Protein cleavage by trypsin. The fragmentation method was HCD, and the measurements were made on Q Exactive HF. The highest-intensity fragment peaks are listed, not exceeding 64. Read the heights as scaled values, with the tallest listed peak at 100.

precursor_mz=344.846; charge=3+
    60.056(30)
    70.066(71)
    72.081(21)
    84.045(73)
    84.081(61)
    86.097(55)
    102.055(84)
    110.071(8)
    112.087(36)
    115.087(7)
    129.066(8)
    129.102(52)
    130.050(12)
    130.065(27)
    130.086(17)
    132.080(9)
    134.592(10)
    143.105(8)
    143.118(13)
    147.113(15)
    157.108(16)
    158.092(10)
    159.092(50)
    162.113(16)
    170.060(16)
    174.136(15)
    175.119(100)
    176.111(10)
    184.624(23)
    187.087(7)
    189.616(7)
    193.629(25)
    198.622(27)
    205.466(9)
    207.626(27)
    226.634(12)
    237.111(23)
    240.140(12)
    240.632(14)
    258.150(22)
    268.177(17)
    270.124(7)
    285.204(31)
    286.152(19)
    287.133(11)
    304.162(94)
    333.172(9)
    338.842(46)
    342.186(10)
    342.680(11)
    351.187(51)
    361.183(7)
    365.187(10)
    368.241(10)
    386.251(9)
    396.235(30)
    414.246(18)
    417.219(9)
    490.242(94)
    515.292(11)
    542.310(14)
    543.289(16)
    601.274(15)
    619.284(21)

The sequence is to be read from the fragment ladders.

With a charge of 3+, the precursor at m/z 344.846 amounts to 1031.516 Da as a neutral molecule.

From a start of water plus a proton (19.018), the y ions read from the C-terminal end:
y1 175.119: +156.101 = R
y2 304.162: +129.043 = E
y3 490.242: +186.080 = W
y4 619.284: +129.042 = E
Mass difference, last y ion to MH+: 413.24 = an unread stretch

b series, read from the N-terminus, starting from a proton (1.007):
b2 285.204: +284.197 = a gap, perhaps K + R
b3 414.246: +129.042 = E
b4 543.289: +129.043 = E
From the last b ion to the whole peptide (MH+ - H2O): 471.22 = an unread stretch

These singly charged ions give only part of the sequence: <gap 284.197>EEWER.

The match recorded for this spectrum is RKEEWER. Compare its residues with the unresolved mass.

RK weighs 284.196, for the gap of 284.197.
Total: 1031.515 Da calculated, 1031.516 Da from the precursor.

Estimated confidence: near certain
Assigned peaks: 84.045 -> E-H2O immonium, 84.081 -> K-NH3 immonium, 102.055 -> E immonium, 112.087 -> R-NH3 immonium, 134.592 -> b2-NH3^2, 143.105 -> b2^2, 157.108 -> y1-H2O, 158.092 -> y1-NH3, 159.092 -> W immonium, 175.119 -> y1, 198.622 -> b3-H2O^2, 207.626 -> b3^2, 237.111 -> y3-NH3^2, 268.177 -> b2-NH3, 285.204 -> b2, 286.152 -> y2-H2O, 287.133 -> y2-NH3, 304.162 -> y2, 338.842 -> precursor-H2O^3, 365.187 -> b5^2, 386.251 -> a3, 396.235 -> b3-H2O, 414.246 -> b3, 490.242 -> y3, 515.292 -> a4, 543.289 -> b4, 601.274 -> y4-H2O, 619.284 -> y4